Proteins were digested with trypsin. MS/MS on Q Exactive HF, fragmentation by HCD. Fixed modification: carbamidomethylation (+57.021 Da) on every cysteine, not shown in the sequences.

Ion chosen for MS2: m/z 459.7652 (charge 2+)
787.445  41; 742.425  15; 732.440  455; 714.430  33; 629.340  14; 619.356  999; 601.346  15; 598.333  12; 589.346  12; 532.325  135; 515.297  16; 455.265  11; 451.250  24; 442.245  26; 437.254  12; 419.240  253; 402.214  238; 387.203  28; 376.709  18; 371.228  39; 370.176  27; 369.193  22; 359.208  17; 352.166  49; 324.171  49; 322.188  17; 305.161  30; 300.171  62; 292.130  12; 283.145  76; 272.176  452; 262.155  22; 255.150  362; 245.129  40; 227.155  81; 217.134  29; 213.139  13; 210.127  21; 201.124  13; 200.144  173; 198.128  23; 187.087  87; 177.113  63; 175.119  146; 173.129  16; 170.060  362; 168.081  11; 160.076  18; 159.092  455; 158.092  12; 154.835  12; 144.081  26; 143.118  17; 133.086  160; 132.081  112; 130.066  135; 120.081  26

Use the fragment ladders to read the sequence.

The precursor at m/z 459.7652 with charge 2+ has a neutral mass of 917.516 Da.

y series, C-terminal end first, starting from the mass of water plus a proton (19.018):
y1 175.119: +156.101 = R
y2 322.188: +147.069 = F
y3 419.240: +97.052 = P
y4 532.325: +113.085 = L/I
y5 619.356: +87.031 = S
y6 732.440: +113.084 = L/I
What remains between the final y ion and the whole peptide (MH+)? 186.08 = W

Stepping through the b ions from the N-terminus, beginning from a proton (1.007):
b2 300.171: +299.164 = perhaps L/I + W (order unknown)
b3 387.203: +87.032 = S

The matching sequence is WLSLPFR, which has a calculated mass of 917.512 Da. Note that the steps do not separate L from I.

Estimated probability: 99%
Peak assignments:
mz,ion
175.119,y1
322.188,y2
419.240,y3
532.325,y4
619.356,y5
732.440,y6
300.171,b2
387.203,b3
158.092,y1-NH3
305.161,y2-NH3
402.214,y3-NH3
515.297,y4-NH3
601.346,y5-H2O
714.430,y6-H2O
369.193,b3-H2O
272.176,a2
359.208,a3
451.250,p-NH3++
173.129,internal-LS-CO
201.124,internal-LS
217.134,internal-PF-CO
245.129,internal-PF
120.081,F immonium
159.092,W immonium